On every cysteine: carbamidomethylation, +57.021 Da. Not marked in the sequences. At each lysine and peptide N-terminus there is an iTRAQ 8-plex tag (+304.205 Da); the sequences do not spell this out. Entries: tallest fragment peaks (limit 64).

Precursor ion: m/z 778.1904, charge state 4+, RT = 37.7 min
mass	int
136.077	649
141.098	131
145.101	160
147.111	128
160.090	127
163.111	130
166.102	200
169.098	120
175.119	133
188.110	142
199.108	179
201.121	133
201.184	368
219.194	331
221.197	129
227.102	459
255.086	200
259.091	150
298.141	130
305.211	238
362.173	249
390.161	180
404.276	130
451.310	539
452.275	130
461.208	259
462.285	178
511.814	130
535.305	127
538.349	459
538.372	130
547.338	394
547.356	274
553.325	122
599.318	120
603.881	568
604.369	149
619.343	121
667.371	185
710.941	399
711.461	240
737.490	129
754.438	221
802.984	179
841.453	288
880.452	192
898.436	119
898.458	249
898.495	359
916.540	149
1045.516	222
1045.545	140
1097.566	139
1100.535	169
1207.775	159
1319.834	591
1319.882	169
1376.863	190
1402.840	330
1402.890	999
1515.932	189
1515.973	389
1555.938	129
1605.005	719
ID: KGEVALLTIAPEYAFGSSESK
Assignment confidence: secure
Runners-up: none close
PTMs: only the fixed ones | Calculated monoisotopic mass: 3108.7475 Da | Precursor mass error: -4.8 ppm | Intensity explained: 52% | Bonds covered: 13 of 20 | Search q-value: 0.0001
Peak annotations: imm Y = 136.077, AP internal = 169.098, PE internal = 227.102, intact tag = 305.211, PEY internal = 390.161, y1 = 451.310, b3^2+ = 462.285, b4^2+ = 511.814, y2 = 538.349, b5^2+ = 547.338, b6^2+ = 603.881, b8^2+ = 710.941, y4 = 754.438, y5 = 841.453, y6-H2O = 880.452, y6 = 898.495, y7 = 1045.545, b7 = 1319.834, b8-H2O = 1402.890, b9-H2O = 1515.973, b10 = 1605.005

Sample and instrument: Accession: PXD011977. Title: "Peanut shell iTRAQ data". The analysed material came from Arachis hypogaea. The digest was prepared with trypsin. Instrument = TripleTOF 5600.